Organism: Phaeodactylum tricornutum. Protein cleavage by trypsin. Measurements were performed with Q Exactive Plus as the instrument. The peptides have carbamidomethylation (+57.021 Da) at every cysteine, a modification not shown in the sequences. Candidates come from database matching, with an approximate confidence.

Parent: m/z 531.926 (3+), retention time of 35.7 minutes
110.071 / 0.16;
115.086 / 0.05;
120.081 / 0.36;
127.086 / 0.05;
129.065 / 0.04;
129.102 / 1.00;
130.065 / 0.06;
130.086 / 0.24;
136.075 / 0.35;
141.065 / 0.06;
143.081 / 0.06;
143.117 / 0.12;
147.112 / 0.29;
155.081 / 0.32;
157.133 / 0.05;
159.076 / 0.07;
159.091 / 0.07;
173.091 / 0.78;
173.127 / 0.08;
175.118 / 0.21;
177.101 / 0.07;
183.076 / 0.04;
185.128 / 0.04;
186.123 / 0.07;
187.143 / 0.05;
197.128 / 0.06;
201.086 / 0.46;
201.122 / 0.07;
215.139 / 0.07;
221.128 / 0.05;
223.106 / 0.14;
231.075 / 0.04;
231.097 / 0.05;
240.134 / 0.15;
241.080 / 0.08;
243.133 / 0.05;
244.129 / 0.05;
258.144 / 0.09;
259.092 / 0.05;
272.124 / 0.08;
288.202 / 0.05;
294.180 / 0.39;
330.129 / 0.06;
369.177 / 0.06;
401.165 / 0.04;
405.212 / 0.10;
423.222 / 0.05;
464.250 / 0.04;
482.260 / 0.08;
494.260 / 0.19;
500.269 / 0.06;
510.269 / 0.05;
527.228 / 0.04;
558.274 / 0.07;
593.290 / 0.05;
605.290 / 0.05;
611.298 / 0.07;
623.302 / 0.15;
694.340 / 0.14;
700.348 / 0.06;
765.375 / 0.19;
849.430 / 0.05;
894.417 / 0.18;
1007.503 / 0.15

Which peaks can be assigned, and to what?
115.086 internal AA-CO
120.081 imm F
129.102 y1-H2O
130.086 y1-NH3
143.081 internal AA
147.112 y1
173.091 a2
183.076 b2-H2O
201.086 b2
215.139 internal LE-CO
231.097 internal EE-CO
240.134 internal EK-H2O
241.080 internal EE-H2O
243.133 internal LE
258.144 internal EK
259.092 internal EE
272.124 internal EAA
294.180 y2
330.129 b3
401.165 internal EAAE
405.212 y3-H2O
423.222 y3
494.260 y4
500.269 internal EEKL
605.290 y5-H2O
623.302 y5
694.340 y6
700.348 b6
765.375 y7
894.417 y8
1007.503 y9

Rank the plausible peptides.
AEEEKLEAAEAEFK [secure, 99%]

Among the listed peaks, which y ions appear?
y1, y2, y3, y4, y5, y6, y7, y8 and y9.

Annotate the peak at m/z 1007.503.
The m/z 1007.503 peak is y9, meaning the last 9 residues (LEAAEAEFK), charge 1+.